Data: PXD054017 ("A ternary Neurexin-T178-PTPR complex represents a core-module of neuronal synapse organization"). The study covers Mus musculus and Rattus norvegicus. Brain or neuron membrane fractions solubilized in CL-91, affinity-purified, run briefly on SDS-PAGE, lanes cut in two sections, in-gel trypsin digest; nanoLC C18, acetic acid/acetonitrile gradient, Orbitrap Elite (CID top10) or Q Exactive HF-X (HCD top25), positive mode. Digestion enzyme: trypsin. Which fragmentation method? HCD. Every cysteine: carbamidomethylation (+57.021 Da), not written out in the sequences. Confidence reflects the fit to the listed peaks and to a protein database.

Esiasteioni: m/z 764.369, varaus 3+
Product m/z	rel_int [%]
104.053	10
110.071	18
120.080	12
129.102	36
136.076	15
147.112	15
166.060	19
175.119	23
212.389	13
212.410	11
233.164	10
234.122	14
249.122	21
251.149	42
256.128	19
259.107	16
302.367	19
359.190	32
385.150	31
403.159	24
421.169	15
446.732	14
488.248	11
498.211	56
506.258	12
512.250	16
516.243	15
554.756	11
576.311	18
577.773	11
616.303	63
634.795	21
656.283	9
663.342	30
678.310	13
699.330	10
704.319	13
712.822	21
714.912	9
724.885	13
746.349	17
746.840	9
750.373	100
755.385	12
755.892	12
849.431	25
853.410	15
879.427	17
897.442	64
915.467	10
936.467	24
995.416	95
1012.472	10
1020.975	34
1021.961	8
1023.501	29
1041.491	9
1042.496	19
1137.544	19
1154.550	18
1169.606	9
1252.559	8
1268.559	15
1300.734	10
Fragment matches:
y1 +R: 175.119
y6: 576.311
y7 +S: 663.342
y8 +S: 750.373
y9 +V: 849.431
y10 +S: 936.467
y12 +NS: 1137.544
y19++: 1020.975
b2 +IH: 251.149
b7++: 446.732
b8 +M: 1023.501
b8++: 512.250
b9 +M: 1154.550
b9++: 577.773
b10 +N: 1268.559
b10++: 634.795
b11++ +S: 678.310
y19-NH3++: 1012.472
b12-H2O++: 712.822
immonium M: 104.053
immonium H: 110.071
Peptide call: IHDLREQMMNSSVSSGSGSLR
Estimated confidence: 0.99
Modifications: none | Formula: C91H155N31O34S2 | Theoretical neutral mass: 2290.0794 Da | Backbone bonds with an ion: 11 of 20 | Measured neutral mass: 2290.085 Da | Order not fixed by the main ion series: I1-H2, D3-Q7, G16-L20